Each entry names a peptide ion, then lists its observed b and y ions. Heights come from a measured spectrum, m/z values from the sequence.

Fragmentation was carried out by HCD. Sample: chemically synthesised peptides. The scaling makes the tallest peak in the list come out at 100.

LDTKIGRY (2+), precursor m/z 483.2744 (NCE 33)
(229.118) 21 "b2"; (318.695) 14 "y5(2+)";
(330.166) 2 "b3"; (369.219) 34 "y6(2+)";
(392.737) 4 "b7(2+)"; (395.204) 38 "y3";
(426.732) 22 "y7(2+)"; (458.261) 3 "b4";
(508.288) 100 "y4"; (571.345) 2 "b5";
(628.366) 1 "b6"; (636.383) 28 "y5";
(737.430) 39 "y6"; (852.457) 23 "y7"

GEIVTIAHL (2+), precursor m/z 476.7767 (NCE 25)
(132.102) 5 "y1"; (187.071) 38 "b2";
(269.161) 18 "y2"; (300.155) 48 "b3";
(327.203) 1 "y6(2+)"; (340.198) 15 "y3";
(383.745) 15 "y7(2+)"; (399.224) 10 "b4";
(453.282) 15 "y4"; (500.271) 3 "b5";
(554.330) 100 "y5"; (653.398) 94 "y6";
(766.482) 37 "y7"

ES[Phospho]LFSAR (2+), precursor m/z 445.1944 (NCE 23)
(175.119) 6 "y1"; (240.632) 5 "y4(2+)";
(246.156) 17 "y2"; (297.048) 3 "b2";
(297.174) 3 "y5(2+)"; (333.188) 100 "y3";
(410.132) 1 "b3"; (480.257) 76 "y4";
(593.341) 8 "y5"; (760.339) 2 "y6"

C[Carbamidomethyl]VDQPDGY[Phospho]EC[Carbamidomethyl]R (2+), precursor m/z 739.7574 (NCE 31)
(175.119) 12 "y1"; (260.106) 32 "b2";
(335.150) 3 "y2"; (375.133) 28 "b3";
(488.665) 12 "y7(2+)"; (503.192) 8 "b4";
(764.243) 30 "y5"; (879.270) 4 "y6";
(976.323) 100 "y7"; (1219.409) 36 "y9"

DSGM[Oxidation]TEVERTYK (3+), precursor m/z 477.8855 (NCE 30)
(147.113) 61 "y1"; (203.066) 33 "b2";
(260.088) 5 "b3"; (284.166) 3 "y4(2+)";
(310.176) 8 "y2"; (348.687) 4 "y5(2+)";
(398.222) 25 "y6(2+)"; (407.123) 4 "b4";
(411.224) 4 "y3"; (462.743) 32 "y7(2+)";
(513.267) 79 "y8(2+)"; (567.325) 12 "y4";
(586.784) 39 "y9(2+)"; (615.295) 100 "y10(2+)";
(658.811) 17 "y11(2+)"; (696.367) 27 "y5";
(795.436) 30 "y6"; (924.479) 16 "y7";
(1025.526) 21 "y8"

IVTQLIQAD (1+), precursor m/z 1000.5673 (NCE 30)
(213.160) 34 "b2"; (314.207) 13 "b3";
(333.140) 10 "y3"; (442.266) 85 "b4";
(555.350) 100 "b5"; (668.434) 20 "b6";
(796.493) 6 "b7"